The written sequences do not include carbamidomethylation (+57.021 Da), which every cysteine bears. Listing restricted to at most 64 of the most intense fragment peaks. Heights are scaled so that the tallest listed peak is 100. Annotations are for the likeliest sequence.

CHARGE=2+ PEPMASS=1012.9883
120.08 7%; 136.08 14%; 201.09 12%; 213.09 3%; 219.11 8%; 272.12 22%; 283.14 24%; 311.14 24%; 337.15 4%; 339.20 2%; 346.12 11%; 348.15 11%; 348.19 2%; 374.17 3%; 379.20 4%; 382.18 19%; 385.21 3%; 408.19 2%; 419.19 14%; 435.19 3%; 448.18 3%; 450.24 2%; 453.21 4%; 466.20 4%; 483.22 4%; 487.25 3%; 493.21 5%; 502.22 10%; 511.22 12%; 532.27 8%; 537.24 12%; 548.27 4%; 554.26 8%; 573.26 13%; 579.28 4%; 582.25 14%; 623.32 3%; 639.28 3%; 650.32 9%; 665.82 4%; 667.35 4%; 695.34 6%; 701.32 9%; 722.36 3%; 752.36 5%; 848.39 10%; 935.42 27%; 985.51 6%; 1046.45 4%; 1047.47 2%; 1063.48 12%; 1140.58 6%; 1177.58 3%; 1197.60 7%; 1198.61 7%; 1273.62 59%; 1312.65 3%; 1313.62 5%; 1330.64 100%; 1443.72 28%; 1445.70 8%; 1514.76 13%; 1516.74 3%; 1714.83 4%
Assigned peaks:
mz,ion
1330.64,y12
1273.62,y11
1443.72,y13
935.42,y8
283.14,a2
311.14,b2
272.12,int(AEA)
382.18,b3
136.08,imm. Y
419.19,int(FAEA)
582.25,b5
1514.76,y14
573.26,y5
1063.48,y9
201.09,int(AE)
511.22,b4
346.12,y3
348.15,int(FAE)
848.39,y7
502.22,y4
701.32,y6
554.26,a5
219.11,int(FA)
120.08,imm. F
695.34,b6
493.21,b4-18
752.36,b7
1313.62,y12-17
483.22,a4
667.35,a6
1714.83,y16
665.82,y12(2+)
1046.45,y9-17
722.36,y13(2+)
385.21,int(AEAL)
213.09,int(PD)
1177.58,b11
339.20,int(PLQ)
Putative peptide: YFAEALGPLQSFQARPDD (prob. 0.99)
Modifications: none
Elemental formula: C92H133N23O29
Calculated mass: 2023.9640 Da
Explained intensity: 82%

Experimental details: Sample from Homo sapiens. How were the ions fragmented? By HCD.